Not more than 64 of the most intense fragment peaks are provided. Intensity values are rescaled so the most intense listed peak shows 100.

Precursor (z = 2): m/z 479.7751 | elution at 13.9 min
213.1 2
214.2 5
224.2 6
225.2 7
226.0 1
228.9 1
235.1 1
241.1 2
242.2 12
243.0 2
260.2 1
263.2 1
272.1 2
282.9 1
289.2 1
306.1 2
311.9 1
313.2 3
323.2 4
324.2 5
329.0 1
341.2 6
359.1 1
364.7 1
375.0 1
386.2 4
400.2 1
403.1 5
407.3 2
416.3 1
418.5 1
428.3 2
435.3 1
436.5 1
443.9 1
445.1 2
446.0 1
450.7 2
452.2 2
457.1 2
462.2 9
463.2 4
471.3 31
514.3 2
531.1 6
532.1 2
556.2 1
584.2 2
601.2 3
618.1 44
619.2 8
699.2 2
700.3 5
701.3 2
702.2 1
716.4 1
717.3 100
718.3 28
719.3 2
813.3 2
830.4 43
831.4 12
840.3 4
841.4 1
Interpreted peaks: y3 +NNR 403.1, y4 +Q 531.1, y5 +S 618.1, y6 +V 717.3, y7 +I 830.4, b2 +KI 242.2, b3 +V 341.2, y3-NH3 386.2, y5-NH3 601.2, y6-H2O 699.2, y6-NH3 700.3, y7-NH3 813.3, b2-H2O 224.2, b2-NH3 225.2, b3-H2O 323.2, b3-NH3 324.2, a2 214.2, a3 313.2, y4 13C 532.1, y5 13C 619.2, y6-NH3 13C 701.3, y6 13C 718.3, y7 13C 831.4
Top hit: KIVSQNNR
Estimated confidence: near certain, 99%
Next best: none close
Modifications: none | Molecular formula: C39H71N15O13 | Theoretical neutral mass: 957.5356 Da | Precursor mass error: +0.1 ppm | Backbone bonds with an ion: 5 of 7 | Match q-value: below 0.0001 | From protein: Plipastatin synthase subunit C (ppsC, P39847) | Organism: Bacillus subtilis

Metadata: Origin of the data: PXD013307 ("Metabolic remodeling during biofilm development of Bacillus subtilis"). The sample material stems from Bacillus subtilis subsp. subtilis NCIB 3610 = ATCC 6051 = DSM 10. Conditions of this sample: strain: NCIB 3610; material: pellicle biofilm cells; time: 32 h. The protease used was trypsin. Dissociation method: HCD. Expect fragment mass errors of up to 0.5 m/z.